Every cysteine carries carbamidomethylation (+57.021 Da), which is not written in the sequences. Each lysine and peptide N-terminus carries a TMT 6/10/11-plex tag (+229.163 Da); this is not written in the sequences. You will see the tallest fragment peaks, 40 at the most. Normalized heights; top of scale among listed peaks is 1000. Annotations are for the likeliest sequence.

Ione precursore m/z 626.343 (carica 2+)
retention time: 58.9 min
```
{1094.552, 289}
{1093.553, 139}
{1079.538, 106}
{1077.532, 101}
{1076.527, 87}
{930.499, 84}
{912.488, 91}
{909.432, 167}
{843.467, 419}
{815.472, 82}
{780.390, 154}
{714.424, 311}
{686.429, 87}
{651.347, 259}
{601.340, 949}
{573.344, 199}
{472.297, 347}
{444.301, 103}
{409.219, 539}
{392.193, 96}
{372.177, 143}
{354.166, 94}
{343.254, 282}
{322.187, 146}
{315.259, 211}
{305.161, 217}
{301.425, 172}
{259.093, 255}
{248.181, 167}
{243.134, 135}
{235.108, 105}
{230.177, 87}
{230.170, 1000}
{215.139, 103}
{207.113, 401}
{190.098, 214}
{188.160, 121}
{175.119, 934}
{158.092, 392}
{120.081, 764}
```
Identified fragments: 120.08 -> immonium F, 158.09 -> y1-NH3, 175.12 -> y1, 207.11 -> int SF-CO, 215.14 -> int EI-CO, 230.17 -> intact tag, 235.11 -> int SF, 243.13 -> int EI, 259.09 -> int EE, 305.16 -> y2-NH3, 315.26 -> a1, 322.19 -> y2, 343.25 -> b1, 354.17 -> int EEI-H2O, 372.18 -> int EEI, 392.19 -> y3-NH3, 409.22 -> y3, 444.30 -> a2, 472.30 -> b2, 573.34 -> a3, 601.34 -> b3, 651.35 -> y5, 686.43 -> a4, 714.42 -> b4, 780.39 -> y6, 815.47 -> a5, 843.47 -> b5, 909.43 -> y7, 912.49 -> b6-H2O, 930.50 -> b6
Assignment: LEEIESFR
Reliability: 99%
Modifications: only the fixed ones
Elemental formula: C53[13C]4H91N12[15N]O18
Backbone bonds with an ion: 7 of 7
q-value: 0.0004
Protein match: ERC protein 2 (Erc2, Q6PH08)
Location: 612-619
Taxon: Mus musculus
Neutral mass: 1250.671 Da

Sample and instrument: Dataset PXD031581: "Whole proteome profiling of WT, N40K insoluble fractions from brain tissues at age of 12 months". Origin (species): Mus musculus. Experimental condition: run type: fraction series; material: hippocampus; time: 12 months of age; extract: RIPA-insoluble fraction (8 M urea, 2% SDS); tmt mix: wild type and N40K transgenic; fraction: 34. Enzymatic digestion was performed using trypsin. Instrument and fragmentation method: Q Exactive HF, HCD.